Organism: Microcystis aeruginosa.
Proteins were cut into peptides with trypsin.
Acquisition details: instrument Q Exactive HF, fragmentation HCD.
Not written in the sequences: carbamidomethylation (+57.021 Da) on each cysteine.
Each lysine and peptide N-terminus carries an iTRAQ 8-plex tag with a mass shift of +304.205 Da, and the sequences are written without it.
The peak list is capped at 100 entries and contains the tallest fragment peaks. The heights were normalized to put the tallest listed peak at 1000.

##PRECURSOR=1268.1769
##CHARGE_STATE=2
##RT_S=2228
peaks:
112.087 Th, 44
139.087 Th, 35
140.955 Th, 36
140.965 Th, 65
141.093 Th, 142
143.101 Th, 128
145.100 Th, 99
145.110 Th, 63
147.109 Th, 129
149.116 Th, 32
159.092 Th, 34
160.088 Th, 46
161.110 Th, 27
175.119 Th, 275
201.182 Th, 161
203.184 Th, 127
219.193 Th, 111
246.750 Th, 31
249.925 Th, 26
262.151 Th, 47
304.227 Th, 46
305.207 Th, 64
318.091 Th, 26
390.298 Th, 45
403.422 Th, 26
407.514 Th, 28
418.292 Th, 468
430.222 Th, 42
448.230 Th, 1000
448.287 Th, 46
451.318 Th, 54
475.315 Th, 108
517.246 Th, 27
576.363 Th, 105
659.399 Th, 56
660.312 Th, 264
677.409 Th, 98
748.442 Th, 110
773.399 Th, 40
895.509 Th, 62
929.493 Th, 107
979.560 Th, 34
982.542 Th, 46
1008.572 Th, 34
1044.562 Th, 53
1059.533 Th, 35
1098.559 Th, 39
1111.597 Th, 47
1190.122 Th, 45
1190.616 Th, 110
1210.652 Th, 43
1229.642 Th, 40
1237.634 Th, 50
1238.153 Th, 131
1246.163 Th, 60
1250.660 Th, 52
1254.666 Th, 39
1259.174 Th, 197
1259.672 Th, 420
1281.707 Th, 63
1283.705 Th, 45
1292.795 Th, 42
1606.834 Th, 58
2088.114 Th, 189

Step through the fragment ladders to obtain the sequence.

Given a precursor m/z of 1268.1769 and a charge of 2+, the neutral mass equals 2534.339 Da.

y fragments, read from the C-terminus, starting with one water and one proton (19.018):
y1 175.119: +156.101 = R
y2 262.151: +87.032 = S
y3 448.230: +186.079 = W
y5 660.312: +212.082 = a gap (could be D + P, in either order)
y7 929.493: +269.181 = a gap (could be L/I + R, in either order)
y(n) 1254.666: +325.173 = a gap, not read here
Delta mass, final y ion to intact peptide (MH+): 1280.68 = a gap, not read here

Beginning at a proton (1.007), read the b ions from the N-terminus:
b1 418.292: +417.285 = L/I with the terminal +304.21
b2 475.315: +57.023 = G
b3 576.363: +101.048 = T
b4 677.409: +101.046 = T
b5 748.442: +71.033 = A
b6 895.509: +147.067 = F
b7 982.542: +87.033 = S
b8 1111.597: +129.055 = E
b9 1210.652: +99.055 = V
b10 1281.707: +71.055 = A

These singly charged ions give only part of the sequence: LGTTAFSEVA[gap 325.173][gap 269.181][gap 212.082]WSR. L is written for L/I.

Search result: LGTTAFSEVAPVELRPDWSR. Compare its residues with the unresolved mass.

The gap of 325.173 is PVE, calculated 325.164.
The gap of 269.181 is LR, calculated 269.185.
The gap of 212.082 is PD, calculated 212.080.
Total: 2534.344 Da calculated, 2534.339 Da from the precursor.

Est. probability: 99%
Peak identities:
y1	175.119
y2	262.151
y3	448.230
y5	660.312
y7	929.493
y10	1254.666
y19²⁺	1059.533
b1	418.292
b2	475.315
b3	576.363
b4	677.409
b5	748.442
b6	895.509
b7	982.542
b8	1111.597
b9	1210.652
b10	1281.707
b13	1606.834
b17	2088.114
b17²⁺	1044.562
y3-H2O	430.222
y10-NH3	1237.634
b4-H2O	659.399
a1	390.298
precursor-H2O²⁺	1259.174
precursor-NH3²⁺	1259.672
immonium R-NH3	112.087
immonium W	159.092